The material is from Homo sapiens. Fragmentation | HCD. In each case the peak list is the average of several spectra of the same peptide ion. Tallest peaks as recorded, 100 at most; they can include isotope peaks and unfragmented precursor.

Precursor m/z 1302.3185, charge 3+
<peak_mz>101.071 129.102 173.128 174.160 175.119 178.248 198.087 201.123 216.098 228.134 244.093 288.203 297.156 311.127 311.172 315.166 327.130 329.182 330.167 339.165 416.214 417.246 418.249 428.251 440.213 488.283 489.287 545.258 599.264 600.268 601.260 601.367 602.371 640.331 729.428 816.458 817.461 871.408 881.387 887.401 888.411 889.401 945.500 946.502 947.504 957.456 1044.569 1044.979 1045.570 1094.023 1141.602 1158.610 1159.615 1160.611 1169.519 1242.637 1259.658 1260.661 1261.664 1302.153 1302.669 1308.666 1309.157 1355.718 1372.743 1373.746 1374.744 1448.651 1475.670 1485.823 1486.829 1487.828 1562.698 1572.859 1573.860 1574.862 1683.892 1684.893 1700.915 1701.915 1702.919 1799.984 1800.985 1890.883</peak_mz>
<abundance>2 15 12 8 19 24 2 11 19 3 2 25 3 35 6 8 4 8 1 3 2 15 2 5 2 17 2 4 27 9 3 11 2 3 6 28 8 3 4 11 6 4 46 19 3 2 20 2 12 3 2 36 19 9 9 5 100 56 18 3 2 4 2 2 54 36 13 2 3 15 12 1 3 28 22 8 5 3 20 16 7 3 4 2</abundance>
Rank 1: SLENTLTESEAHYSSQLSQVQSLITNVESQLAEIR
Est. probability: 0.99
PTMs: none
Formula: C165H270N46O63
Backbone bonds with an ion: 23 of 34
Protein match: Keratin, type I cuticular Ha4 (KRT34, O76011)
Protein positions: 295-329
Organism: Homo sapiens
Order not shown by the fragments: S1-L2, N4-T5, L6-Y13, S15-Q16, S18-Q19
Labelled peaks: y1 = 175.119 | y2 = 288.203 | y3 = 417.246 | y4 = 488.283 | y5 = 601.367 | y6 = 729.428 | y7 = 816.458 | y8 = 945.500 | y9 = 1044.569 | y10 = 1158.610 | y11 = 1259.658 | y12 = 1372.743 | y13 = 1485.823 | y14 = 1572.859 | y15 = 1700.915 | y16 = 1799.984 | b2 = 201.123 | b3 = 330.167 | b5 = 545.258 | b13 = 1475.670 | b14 = 1562.698 | b16 2+ = 889.401 | b17 = 1890.883 | y11-NH3 = 1242.637 | y12-NH3 = 1355.718 | y15-NH3 = 1683.892 | b6-H2O = 640.331 | b8-NH3 = 871.408 | b9-H2O = 957.456 | b19-NH3 2+ = 1044.979 | b20-H2O 2+ = 1094.023 | a2 = 173.128 | int. NT-H2O = 198.087 | int. NT = 216.098 | int. QV = 228.134 | int. EN = 244.093 | int. SQV-H2O = 297.156 | int. NTL-H2O = 311.172 | int. SQV = 315.166 | int. NTL = 329.182 | int. SSQL = 416.214 | int. LSQV = 428.251 | imm(Q) = 101.071 | y3 isotope = 418.249 | y4 isotope = 489.287 | y5 isotope = 602.371 | y7 isotope = 817.461 | y8 isotope = 946.502 | y8 2nd isotope = 947.504 | y9 isotope = 1045.570 | y10 isotope = 1159.615 | y10 2nd isotope = 1160.611 | y11 isotope = 1260.661 | y11 2nd isotope = 1261.664 | y12 isotope = 1373.746 | y12 2nd isotope = 1374.744 | y13 isotope = 1486.829 | y13 2nd isotope = 1487.828 | y14 isotope = 1573.860 | y14 2nd isotope = 1574.862 | y15-NH3 isotope = 1684.893 | y15 isotope = 1701.915 | y15 2nd isotope = 1702.919 | y16 isotope = 1800.985